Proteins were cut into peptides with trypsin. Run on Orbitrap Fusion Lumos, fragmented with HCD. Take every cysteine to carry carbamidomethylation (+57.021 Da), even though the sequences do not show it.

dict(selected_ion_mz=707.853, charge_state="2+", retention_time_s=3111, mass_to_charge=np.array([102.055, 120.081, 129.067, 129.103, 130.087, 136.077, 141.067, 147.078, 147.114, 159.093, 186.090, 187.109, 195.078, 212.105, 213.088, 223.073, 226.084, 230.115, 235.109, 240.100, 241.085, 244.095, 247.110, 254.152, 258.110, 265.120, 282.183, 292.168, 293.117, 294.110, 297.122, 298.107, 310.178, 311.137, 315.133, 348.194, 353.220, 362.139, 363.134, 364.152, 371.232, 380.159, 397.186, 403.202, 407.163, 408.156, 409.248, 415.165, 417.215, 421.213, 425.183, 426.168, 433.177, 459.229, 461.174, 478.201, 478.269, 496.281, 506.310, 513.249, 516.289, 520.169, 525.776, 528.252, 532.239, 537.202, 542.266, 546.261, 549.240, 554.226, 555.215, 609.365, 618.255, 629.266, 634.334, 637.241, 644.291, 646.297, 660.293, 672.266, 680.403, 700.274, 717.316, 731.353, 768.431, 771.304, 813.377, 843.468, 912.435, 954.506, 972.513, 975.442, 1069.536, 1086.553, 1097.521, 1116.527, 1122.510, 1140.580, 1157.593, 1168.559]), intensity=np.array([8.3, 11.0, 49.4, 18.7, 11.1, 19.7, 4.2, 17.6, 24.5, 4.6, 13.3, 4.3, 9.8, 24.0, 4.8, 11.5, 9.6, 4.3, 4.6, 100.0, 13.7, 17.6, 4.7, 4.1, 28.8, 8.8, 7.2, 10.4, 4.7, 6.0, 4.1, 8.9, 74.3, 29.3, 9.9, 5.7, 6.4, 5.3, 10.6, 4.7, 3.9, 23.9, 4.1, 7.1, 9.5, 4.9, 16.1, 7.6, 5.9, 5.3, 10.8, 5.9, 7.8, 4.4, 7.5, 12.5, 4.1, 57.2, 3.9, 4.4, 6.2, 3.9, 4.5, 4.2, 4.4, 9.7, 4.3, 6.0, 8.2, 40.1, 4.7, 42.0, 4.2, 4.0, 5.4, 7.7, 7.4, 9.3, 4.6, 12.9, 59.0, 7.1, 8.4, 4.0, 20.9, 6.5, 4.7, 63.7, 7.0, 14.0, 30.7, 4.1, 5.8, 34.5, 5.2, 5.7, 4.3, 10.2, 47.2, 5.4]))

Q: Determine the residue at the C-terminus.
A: K, that is, lysine.

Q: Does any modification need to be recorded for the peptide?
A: No, there is none to report.

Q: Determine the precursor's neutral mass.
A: The m/z less the proton mass (1.00728), all multiplied by 2, is 1413.691 Da.

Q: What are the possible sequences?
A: EQANEYALSVYK, 99%

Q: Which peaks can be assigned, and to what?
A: [(147.114, "y(1)"), (310.178, "y(2)"), (409.248, "y(3)"), (496.281, "y(4)"), (609.365, "y(5)"), (680.403, "y(6)"), (843.468, "y(7)"), (972.513, "y(8)"), (1086.553, "y(9)"), (1157.593, "y(10)"), (258.110, "b(2)"), (129.103, "y(1)-18"), (130.087, "y(1)-17"), (292.168, "y(2)-18"), (478.269, "y(4)-18"), (954.506, "y(8)-18"), (1069.536, "y(9)-17"), (240.100, "b(2)-18"), (241.085, "b(2)-17"), (311.137, "b(3)-18"), (425.183, "b(4)-18"), (426.168, "b(4)-17"), (554.226, "b(5)-18"), (102.055, "a(1)"), (230.115, "a(2)"), (186.090, "internal AN"), (187.109, "internal SV"), (226.084, "internal NE-18"), (235.109, "internal YA"), (244.095, "internal NE"), (265.120, "internal EY-28"), (293.117, "internal EY"), (297.122, "internal ANE-18"), (315.133, "internal ANE"), (348.194, "internal YAL"), (364.152, "internal EYA"), (371.232, "internal ALSV"), (478.201, "internal ANEY"), (136.077, "immonium Y")]

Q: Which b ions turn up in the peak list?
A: b2.